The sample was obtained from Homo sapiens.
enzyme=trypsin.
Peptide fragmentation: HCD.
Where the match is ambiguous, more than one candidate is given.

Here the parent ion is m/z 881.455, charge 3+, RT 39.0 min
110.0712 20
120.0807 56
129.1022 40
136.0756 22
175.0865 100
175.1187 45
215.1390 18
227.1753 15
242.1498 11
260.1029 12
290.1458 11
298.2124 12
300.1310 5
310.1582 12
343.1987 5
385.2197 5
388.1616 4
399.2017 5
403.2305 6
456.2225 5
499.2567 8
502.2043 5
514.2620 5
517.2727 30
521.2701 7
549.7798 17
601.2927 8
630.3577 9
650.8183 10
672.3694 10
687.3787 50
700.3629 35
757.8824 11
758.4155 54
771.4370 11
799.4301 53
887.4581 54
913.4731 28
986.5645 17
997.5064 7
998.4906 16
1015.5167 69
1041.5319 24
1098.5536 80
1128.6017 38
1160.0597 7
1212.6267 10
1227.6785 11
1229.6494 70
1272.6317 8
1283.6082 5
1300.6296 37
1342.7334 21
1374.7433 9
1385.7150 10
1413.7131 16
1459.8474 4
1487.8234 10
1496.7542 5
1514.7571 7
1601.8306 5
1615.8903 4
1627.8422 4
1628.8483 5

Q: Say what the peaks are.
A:
175.1187  y1
290.1458  y2
403.2305  y3
517.2727  y4
630.3577  y5
687.3787  y6
758.4155  y7
887.4581  y8
1015.5167  y9
1128.6017  y10
1229.6494  y11
1342.7334  y12
1601.8306  y14
385.2197  b3
514.2620  b4
601.2927  b5
700.3629  b6
799.4301  b7
913.4731  b8
1041.5319  b9
521.2701  b9²⁺
1098.5536  b10
549.7798  b10²⁺
1300.6296  b11
650.8183  b11²⁺
1413.7131  b12
1514.7571  b13
757.8824  b13²⁺
1627.8422  b14
997.5064  y9-H2O
998.4906  y9-NH3
1212.6267  y11-NH3
120.0807  b2-NH3²⁺
1283.6082  b11-NH3
1496.7542  b13-H2O
672.3694  a6
771.4370  a7
1272.6317  a11
1385.7150  a12
215.1390  internal-IT
242.1498  internal-LQ
260.1029  internal-GW(+15.99)
300.1310  internal-NQG
343.1987  internal-TLQ
388.1616  internal-QGW(+15.99)
399.2017  internal-VNQG
502.2043  internal-NQGW(+15.99)
1628.8483  b14 13C

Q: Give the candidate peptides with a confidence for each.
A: RVEESVVNQGW(+15.99)ITLQEAGINLDR [fairly confident]

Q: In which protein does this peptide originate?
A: Bifunctional ligase/repressor BirA (birA, P06709, Escherichia coli), residues 213 to 235.

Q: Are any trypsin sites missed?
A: Missed cleavage count: 1; located after R1.

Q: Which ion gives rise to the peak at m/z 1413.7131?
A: The identity of the m/z 1413.7131 peak is b12: the first 12 residues (RVEESVVNQGWI), charge 1+.

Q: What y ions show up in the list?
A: y1, y2, y3, y4, y5, y6, y7, y8, y9, y10, y11, y12 and y14.